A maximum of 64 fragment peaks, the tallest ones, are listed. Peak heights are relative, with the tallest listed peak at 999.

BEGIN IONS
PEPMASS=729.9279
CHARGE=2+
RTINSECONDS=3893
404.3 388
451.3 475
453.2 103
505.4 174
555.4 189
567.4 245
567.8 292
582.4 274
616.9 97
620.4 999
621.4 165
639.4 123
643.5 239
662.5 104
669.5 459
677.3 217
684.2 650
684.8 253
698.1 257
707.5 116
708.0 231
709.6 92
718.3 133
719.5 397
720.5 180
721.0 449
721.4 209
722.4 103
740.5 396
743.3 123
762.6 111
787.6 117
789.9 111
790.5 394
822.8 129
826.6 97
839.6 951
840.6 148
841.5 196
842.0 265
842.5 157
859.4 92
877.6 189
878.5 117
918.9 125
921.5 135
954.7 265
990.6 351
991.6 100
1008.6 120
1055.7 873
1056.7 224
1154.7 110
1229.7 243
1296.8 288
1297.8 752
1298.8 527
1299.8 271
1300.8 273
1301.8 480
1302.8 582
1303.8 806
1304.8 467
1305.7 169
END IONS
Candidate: (tmtpro)-VTDVASMK(tmtpro) (very high)
Modified residues: a TMTpro tag on the N-terminus and a TMTpro tag on K8
Molecular formula: C51[13C]14H113N11[15N]4O19S
Theoretical neutral mass: 1457.8409 Da
Mass error: +0.2 ppm
Cleavages seen: 7 of 7
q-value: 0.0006
Neutral mass: 1457.841 Da
What each peak is: b(1) = 404.3, y(1) = 451.3, b(2) = 505.4, y(2) = 582.4, b(3) = 620.4, b(3) iso1 = 621.4, y(3) = 669.5, b(4) = 719.5, b(4) iso1 = 720.5, precursor-18^2 = 721.0, y(4) = 740.5, b(5) = 790.5, y(5) = 839.6, y(5) iso1 = 840.6, b(6) = 877.6, b(6) iso1 = 878.5, y(6) = 954.7, b(7)-18 = 990.6, b(7)-18 iso1 = 991.6, b(7) = 1008.6, y(7) = 1055.7, y(7) iso1 = 1056.7

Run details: The sample comes from Macaca mulatta. The sample: run type: fraction series; material: seminal fluid; mixed conditions: pre-THC, moderate THC, heavy THC and post-discontinuation samples plus pooled reference. Protease for the digest: trypsin. The spectra were recorded on Orbitrap Fusion. Fragment tolerance: 0.5 m/z.